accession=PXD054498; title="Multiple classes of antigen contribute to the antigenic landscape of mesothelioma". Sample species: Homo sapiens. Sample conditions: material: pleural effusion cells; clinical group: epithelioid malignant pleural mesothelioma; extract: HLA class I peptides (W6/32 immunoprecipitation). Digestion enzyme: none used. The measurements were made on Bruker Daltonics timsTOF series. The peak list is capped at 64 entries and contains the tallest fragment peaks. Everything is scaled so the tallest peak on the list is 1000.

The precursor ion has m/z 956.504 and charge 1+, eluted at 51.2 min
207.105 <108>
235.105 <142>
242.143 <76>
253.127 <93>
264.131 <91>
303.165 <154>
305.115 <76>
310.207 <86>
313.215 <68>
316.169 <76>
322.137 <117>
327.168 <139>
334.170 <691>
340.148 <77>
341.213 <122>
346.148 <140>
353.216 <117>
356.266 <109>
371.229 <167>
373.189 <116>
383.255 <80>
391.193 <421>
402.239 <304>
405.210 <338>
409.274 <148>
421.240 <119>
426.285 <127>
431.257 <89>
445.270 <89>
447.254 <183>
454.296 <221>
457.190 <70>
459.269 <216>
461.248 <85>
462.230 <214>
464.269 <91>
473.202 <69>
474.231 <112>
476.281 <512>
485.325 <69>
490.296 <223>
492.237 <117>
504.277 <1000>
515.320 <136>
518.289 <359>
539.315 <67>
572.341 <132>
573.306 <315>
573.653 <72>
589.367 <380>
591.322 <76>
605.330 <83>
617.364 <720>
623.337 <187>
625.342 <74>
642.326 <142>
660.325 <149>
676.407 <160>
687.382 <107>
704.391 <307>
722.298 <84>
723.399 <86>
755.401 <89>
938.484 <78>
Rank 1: LGYLGLSFS
Probability correct: 0.50
Other contenders: AYVIGLSSF - 0.40
More than one peptide fits the precursor and some of the fragments.
Neutral mass: 955.497 Da
Interpreted peaks under the best match: y2-H2O (235.105), y3-H2O (322.137), b3 (334.170), y3 (340.148), int(LGLS) (371.229), int(GYLG) (391.193), int(GLSF) (405.210), b4 (447.254), a5 (476.281), y5-H2O (492.237), b5 (504.277), a6 (589.367), y6-H2O (605.330), b6 (617.364), y6 (623.337), a7 (676.407), b7 (704.391), precursor-H2O (938.484)